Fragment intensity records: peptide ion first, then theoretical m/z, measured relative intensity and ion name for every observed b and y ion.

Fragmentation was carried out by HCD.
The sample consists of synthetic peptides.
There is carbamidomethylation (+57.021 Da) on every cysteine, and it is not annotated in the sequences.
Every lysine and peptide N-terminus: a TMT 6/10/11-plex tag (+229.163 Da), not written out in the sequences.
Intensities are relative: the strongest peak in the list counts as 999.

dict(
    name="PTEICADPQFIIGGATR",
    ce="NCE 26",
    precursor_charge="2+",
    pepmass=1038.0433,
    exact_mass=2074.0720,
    peak_list=[
    (175.119, 40, "y1"),
    (428.271, 40, "b2"),
    (461.247, 40, "y5"),
    (557.313, 160, "b3"),
    (574.331, 30, "y6"),
    (670.397, 100, "b4"),
    (687.415, 20, "y7"),
    (830.428, 60, "b5"),
    (834.483, 10, "y8"),
    (901.465, 40, "b6"),
    (1016.492, 769, "b7"),
    (1059.595, 999, "y10"),
    (1174.621, 30, "y11"),
    (1241.603, 20, "b9"),
    (1245.659, 30, "y12"),
    (1388.672, 30, "b10"),
    (1405.689, 70, "y13"),
    (1501.756, 20, "b11"),
    (1518.773, 40, "y14"),
    (1614.840, 10, "b12"),
    (1647.816, 20, "y15"),
    (1900.968, 10, "b16")
]
)

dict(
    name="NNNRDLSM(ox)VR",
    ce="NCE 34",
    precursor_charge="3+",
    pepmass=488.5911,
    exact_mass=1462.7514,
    peak_list=[
    (175.119, 999, "y1"),
    (274.187, 140, "y2"),
    (344.213, 150, "b1"),
    (364.704, 380, "b4(2+)"),
    (421.223, 110, "y3"),
    (422.217, 999, "b5(2+)"),
    (458.256, 789, "b2"),
    (478.759, 200, "b6(2+)"),
    (522.275, 519, "b7(2+)"),
    (572.299, 260, "b3"),
    (595.793, 579, "b8(2+)"),
    (621.339, 549, "y5"),
    (645.327, 340, "b9(2+)"),
    (736.366, 260, "y6")
]
)

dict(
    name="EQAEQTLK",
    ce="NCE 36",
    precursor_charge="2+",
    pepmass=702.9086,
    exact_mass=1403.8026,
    peak_list=[
    (359.213, 579, "b1"),
    (376.276, 999, "y1"),
    (487.271, 490, "b2"),
    (489.360, 120, "y2"),
    (558.308, 190, "b3"),
    (590.407, 220, "y3"),
    (687.351, 450, "b4"),
    (718.466, 180, "y4"),
    (815.410, 190, "b5"),
    (847.509, 340, "y5"),
    (916.457, 430, "b6"),
    (918.546, 370, "y6"),
    (1029.541, 310, "b7"),
    (1046.604, 170, "y7")
]
)

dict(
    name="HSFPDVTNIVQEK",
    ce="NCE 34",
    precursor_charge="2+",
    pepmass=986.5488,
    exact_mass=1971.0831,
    peak_list=[
    (367.229, 979, "b1"),
    (376.276, 579, "y1"),
    (454.261, 849, "b2"),
    (505.318, 370, "y2"),
    (564.288, 80, "b8(2+)"),
    (601.330, 999, "b3"),
    (620.830, 60, "b9(2+)"),
    (633.377, 619, "y3"),
    (686.388, 30, "y10(2+)"),
    (698.382, 30, "b4"),
    (732.445, 430, "y4"),
    (813.409, 669, "b5"),
    (845.529, 150, "y5"),
    (912.478, 170, "b6"),
    (959.572, 220, "y6"),
    (1013.525, 80, "b7"),
    (1060.620, 310, "y7"),
    (1127.568, 190, "b8"),
    (1159.688, 460, "y8"),
    (1240.652, 180, "b9"),
    (1274.715, 70, "y9"),
    (1339.721, 160, "b10"),
    (1371.768, 969, "y10"),
    (1467.779, 70, "b11"),
    (1518.837, 190, "y11"),
    (1596.822, 60, "b12"),
    (1605.869, 250, "y12")
]
)

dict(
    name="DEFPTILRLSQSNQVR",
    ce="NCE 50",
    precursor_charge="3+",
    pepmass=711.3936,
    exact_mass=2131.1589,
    peak_list=[
    (175.119, 549, "y1"),
    (274.187, 70, "y2"),
    (345.197, 559, "b1"),
    (402.246, 30, "y3"),
    (474.240, 999, "b2"),
    (516.289, 40, "y4"),
    (601.343, 30, "b8(2+)"),
    (603.321, 80, "y5"),
    (621.308, 709, "b3"),
    (718.361, 90, "b4"),
    (731.379, 40, "y6"),
    (818.411, 110, "y7"),
    (819.409, 250, "b5"),
    (931.496, 90, "y8"),
    (932.493, 90, "b6"),
    (1045.577, 30, "b7")
]
)

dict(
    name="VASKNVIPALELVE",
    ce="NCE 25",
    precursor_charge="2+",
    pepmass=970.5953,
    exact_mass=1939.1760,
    peak_list=[
    (247.129, 30, "y2"),
    (329.239, 30, "b1"),
    (360.213, 20, "y3"),
    (400.276, 20, "b2"),
    (489.255, 20, "y4"),
    (585.884, 310, "b7(2+)"),
    (634.411, 20, "b8(2+)"),
    (669.929, 100, "b9(2+)"),
    (726.471, 190, "b10(2+)"),
    (770.429, 250, "y7"),
    (790.992, 529, "b11(2+)"),
    (844.566, 10, "b4"),
    (847.534, 949, "b12(2+)"),
    (883.513, 40, "y8"),
    (897.069, 999, "b13(2+)"),
    (1057.677, 40, "b6"),
    (1170.761, 200, "b7")
]
)

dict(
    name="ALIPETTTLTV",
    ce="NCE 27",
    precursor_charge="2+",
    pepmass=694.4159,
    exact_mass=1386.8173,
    peak_list=[
    (118.086, 28, "y1"),
    (219.134, 583, "y2"),
    (332.218, 83, "y3"),
    (414.291, 28, "b2"),
    (527.375, 999, "b3"),
    (635.361, 250, "y6"),
    (753.471, 305, "b5"),
    (854.518, 278, "b6"),
    (955.566, 250, "b7"),
    (1056.614, 361, "b8"),
    (1169.698, 250, "b9")
]
)

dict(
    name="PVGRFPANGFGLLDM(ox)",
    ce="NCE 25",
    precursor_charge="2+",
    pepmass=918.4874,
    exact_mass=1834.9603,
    peak_list=[
    (166.053, 50, "y1"),
    (281.080, 60, "y2"),
    (394.164, 60, "y3"),
    (426.291, 40, "b2"),
    (507.248, 20, "y4"),
    (564.270, 30, "y5"),
    (636.856, 30, "b10(2+)"),
    (639.414, 20, "b4"),
    (665.367, 30, "b11(2+)"),
    (721.909, 150, "b12(2+)"),
    (778.451, 280, "b13(2+)"),
    (786.482, 50, "b5"),
    (835.964, 999, "b14(2+)"),
    (1050.492, 20, "y10"),
    (1068.615, 20, "b8"),
    (1125.637, 20, "b9"),
    (1272.705, 30, "b10")
]
)

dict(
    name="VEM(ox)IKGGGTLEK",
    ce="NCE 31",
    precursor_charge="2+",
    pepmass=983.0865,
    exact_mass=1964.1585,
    peak_list=[
    (329.239, 410, "b1"),
    (376.276, 999, "y1"),
    (458.281, 390, "b2"),
    (505.318, 240, "y2"),
    (618.402, 130, "y3"),
    (718.401, 170, "b4"),
    (719.450, 90, "y4"),
    (754.450, 290, "y10(2+)"),
    (776.472, 160, "y5"),
    (795.452, 100, "b11(2+)"),
    (818.971, 190, "y11(2+)"),
    (833.493, 190, "y6"),
    (890.514, 649, "y7"),
    (1075.659, 200, "b5"),
    (1247.772, 370, "y8"),
    (1360.856, 100, "y9"),
    (1507.892, 80, "y10"),
    (1589.897, 180, "b11")
]
)

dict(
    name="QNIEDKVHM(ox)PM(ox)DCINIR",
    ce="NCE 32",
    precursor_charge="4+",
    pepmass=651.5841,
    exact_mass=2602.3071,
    peak_list=[
    (175.119, 96, "y1"),
    (288.203, 21, "y2"),
    (358.229, 32, "b1"),
    (402.246, 64, "y3"),
    (469.215, 11, "y7(2+)"),
    (472.272, 74, "b2"),
    (474.942, 638, "b8(3+)"),
    (515.330, 53, "y4"),
    (517.742, 500, "y8(2+)"),
    (523.953, 531, "b9(3+)"),
    (556.304, 21, "b10(3+)"),
    (585.356, 53, "b3"),
    (591.259, 74, "y9(2+)"),
    (592.304, 32, "y12(3+)"),
    (593.845, 361, "b6(2+)"),
    (605.316, 32, "b11(3+)"),
    (630.646, 32, "y13(3+)"),
    (643.379, 999, "b7(2+)"),
    (675.361, 191, "y5"),
    (697.002, 21, "b13(3+)"),
    (711.909, 776, "b8(2+)"),
    (714.398, 32, "b4"),
    (772.711, 21, "b15(3+)"),
    (785.427, 266, "b9(2+)"),
    (790.388, 234, "y6"),
    (810.406, 21, "b16(3+)"),
    (829.425, 138, "b5"),
    (937.423, 53, "y7"),
    (1034.476, 340, "y8"),
    (1101.542, 11, "b14(2+)"),
    (1181.511, 11, "y9")
]
)

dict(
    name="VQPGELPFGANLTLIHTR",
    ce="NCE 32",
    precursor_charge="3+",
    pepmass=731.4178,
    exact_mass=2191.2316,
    peak_list=[
    (175.119, 50, "y1"),
    (276.167, 80, "y2"),
    (320.200, 10, "y5(2+)"),
    (329.239, 60, "b1"),
    (413.226, 200, "y3"),
    (457.297, 420, "b2"),
    (484.288, 30, "y8(2+)"),
    (519.806, 20, "y9(2+)"),
    (526.310, 170, "y4"),
    (548.317, 50, "y10(2+)"),
    (611.371, 70, "b4"),
    (621.851, 30, "y11(2+)"),
    (639.394, 140, "y5"),
    (670.378, 330, "y12(2+)"),
    (740.414, 999, "b5"),
    (853.498, 869, "b6"),
    (950.551, 20, "b7"),
    (967.568, 130, "y8"),
    (1038.605, 50, "y9"),
    (1095.627, 170, "y10"),
    (1097.619, 60, "b8"),
    (1154.641, 20, "b9"),
    (1225.678, 40, "b10"),
    (1242.695, 80, "y11"),
    (1339.748, 140, "y12")
]
)

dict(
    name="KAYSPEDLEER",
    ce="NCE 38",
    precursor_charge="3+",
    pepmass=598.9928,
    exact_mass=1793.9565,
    peak_list=[
    (175.119, 959, "y1"),
    (294.218, 230, "b1(2+)"),
    (304.162, 899, "y2"),
    (329.736, 340, "b2(2+)"),
    (411.268, 390, "b3(2+)"),
    (433.204, 40, "y3"),
    (444.209, 40, "y7(2+)"),
    (454.784, 390, "b4(2+)"),
    (546.288, 500, "y4"),
    (567.832, 160, "b6(2+)"),
    (587.428, 60, "b1"),
    (625.345, 999, "b7(2+)"),
    (658.465, 40, "b2"),
    (661.315, 120, "y5"),
    (681.887, 120, "b8(2+)"),
    (746.408, 120, "b9(2+)"),
    (790.358, 50, "y6"),
    (810.930, 70, "b10(2+)"),
    (887.411, 140, "y7"),
    (908.561, 40, "b4"),
    (974.443, 90, "y8"),
    (1137.506, 50, "y9"),
    (1208.543, 70, "y10"),
    (1249.683, 20, "b7")
]
)

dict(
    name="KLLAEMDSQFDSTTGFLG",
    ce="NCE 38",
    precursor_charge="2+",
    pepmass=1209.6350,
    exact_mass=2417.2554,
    peak_list=[
    (189.123, 120, "y2"),
    (587.428, 466, "b1"),
    (700.512, 280, "b2"),
    (737.921, 812, "b9(2+)"),
    (811.455, 226, "b10(2+)"),
    (813.596, 373, "b3"),
    (868.968, 999, "b11(2+)"),
    (884.633, 240, "b4"),
    (912.484, 200, "b12(2+)"),
    (963.008, 53, "b13(2+)"),
    (1013.676, 320, "b5"),
    (1042.043, 27, "b15(2+)"),
    (1144.716, 120, "b6"),
    (1259.743, 400, "b7"),
    (1346.775, 107, "b8"),
    (1474.834, 120, "b9"),
    (1736.929, 27, "b11")
]
)

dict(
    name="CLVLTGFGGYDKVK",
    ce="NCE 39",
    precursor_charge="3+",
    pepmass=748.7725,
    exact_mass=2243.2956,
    peak_list=[
    (376.276, 699, "y1"),
    (390.201, 959, "b1"),
    (416.805, 999, "y3(2+)"),
    (474.318, 80, "y4(2+)"),
    (503.285, 859, "b2"),
    (555.850, 60, "y5(2+)"),
    (584.361, 80, "y6(2+)"),
    (602.353, 899, "b3"),
    (612.871, 200, "y7(2+)"),
    (686.405, 110, "y8(2+)"),
    (714.916, 220, "y9(2+)"),
    (715.437, 559, "b4"),
    (765.440, 270, "y10(2+)"),
    (816.485, 190, "b5"),
    (821.982, 240, "y11(2+)"),
    (832.602, 170, "y3"),
    (871.516, 150, "y12(2+)"),
    (873.507, 130, "b6"),
    (885.487, 100, "b12(2+)"),
    (928.058, 70, "y13(2+)"),
    (935.021, 30, "b13(2+)"),
    (947.629, 60, "y4"),
    (1020.575, 50, "b7"),
    (1110.692, 20, "y5"),
    (1134.618, 20, "b9"),
    (1167.714, 30, "y6"),
    (1224.735, 90, "y7"),
    (1371.804, 40, "y8"),
    (1412.708, 60, "b11"),
    (1428.825, 50, "y9"),
    (1529.873, 60, "y10")
]
)